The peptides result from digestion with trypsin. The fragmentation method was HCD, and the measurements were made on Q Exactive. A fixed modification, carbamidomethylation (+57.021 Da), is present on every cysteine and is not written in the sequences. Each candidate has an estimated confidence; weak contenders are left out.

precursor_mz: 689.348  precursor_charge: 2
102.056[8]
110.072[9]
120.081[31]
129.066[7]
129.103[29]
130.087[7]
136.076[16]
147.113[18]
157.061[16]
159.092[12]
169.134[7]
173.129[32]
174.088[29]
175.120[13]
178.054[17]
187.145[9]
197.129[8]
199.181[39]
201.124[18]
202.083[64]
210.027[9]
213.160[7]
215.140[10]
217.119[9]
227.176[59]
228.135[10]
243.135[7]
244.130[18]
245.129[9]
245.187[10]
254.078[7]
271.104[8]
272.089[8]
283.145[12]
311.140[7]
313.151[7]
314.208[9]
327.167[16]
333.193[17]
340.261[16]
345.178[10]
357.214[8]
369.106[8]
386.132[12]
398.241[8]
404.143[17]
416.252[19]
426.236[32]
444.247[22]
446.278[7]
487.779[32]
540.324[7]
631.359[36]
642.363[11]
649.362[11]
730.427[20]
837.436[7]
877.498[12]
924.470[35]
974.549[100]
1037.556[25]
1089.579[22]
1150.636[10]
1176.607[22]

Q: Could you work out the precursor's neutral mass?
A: With 1.00728 as the proton mass, (m/z − 1.00728) × 2 = 1376.681 Da.

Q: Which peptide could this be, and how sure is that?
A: {"NSSDPFVGQLWK": "99%"}

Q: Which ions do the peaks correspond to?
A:
120.08 imm F
129.10 y1-H2O
130.09 y1-NH3
147.11 y1
159.09 imm W
174.09 a2
202.08 b2
245.13 int(PF)
271.10 b3-H2O
272.09 b3-NH3
333.19 y2
386.13 b4-H2O
398.24 int(VGQL)
404.14 b4
446.28 y3
487.78 y8 2+
631.36 y5
642.36 int(PFVGQL)
730.43 y6
877.50 y7
974.55 y8
1089.58 y9
1176.61 y10

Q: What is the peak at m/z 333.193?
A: m/z 333.193 is y2: the last 2 residues (WK), charge 1+.

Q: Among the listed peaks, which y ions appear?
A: y1, y2, y3, y5, y6, y7, y8, y9 and y10.

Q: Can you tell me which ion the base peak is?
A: m/z 974.549 is identified as y8, representing the last 8 residues (PFVGQLWK), charge 1+.

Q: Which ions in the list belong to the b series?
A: b2 and b4.